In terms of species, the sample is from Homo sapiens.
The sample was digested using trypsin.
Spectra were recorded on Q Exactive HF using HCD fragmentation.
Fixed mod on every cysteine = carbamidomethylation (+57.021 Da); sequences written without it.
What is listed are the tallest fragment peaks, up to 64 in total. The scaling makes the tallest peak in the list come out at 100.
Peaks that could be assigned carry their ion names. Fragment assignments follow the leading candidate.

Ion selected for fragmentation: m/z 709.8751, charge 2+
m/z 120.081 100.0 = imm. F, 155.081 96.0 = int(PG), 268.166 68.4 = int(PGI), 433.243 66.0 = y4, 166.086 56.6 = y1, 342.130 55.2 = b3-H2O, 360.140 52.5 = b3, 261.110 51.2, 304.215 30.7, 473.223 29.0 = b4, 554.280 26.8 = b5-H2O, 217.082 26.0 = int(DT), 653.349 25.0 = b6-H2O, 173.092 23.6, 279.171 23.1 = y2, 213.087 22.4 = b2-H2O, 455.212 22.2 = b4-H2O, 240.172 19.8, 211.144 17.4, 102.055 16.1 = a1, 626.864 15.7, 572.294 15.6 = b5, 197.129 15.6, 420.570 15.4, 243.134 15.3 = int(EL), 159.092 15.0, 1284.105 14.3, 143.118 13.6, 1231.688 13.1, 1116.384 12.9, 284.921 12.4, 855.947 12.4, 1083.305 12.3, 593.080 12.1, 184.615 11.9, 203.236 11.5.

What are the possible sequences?
ETELVVVDTPGIF
Conf.: 99%
Other candidates: none close

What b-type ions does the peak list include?
b3, b4 and b5.

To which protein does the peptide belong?
GTPase IMAP family member 4 (GIMAP4, Q9NUV9), residues 78 to 90.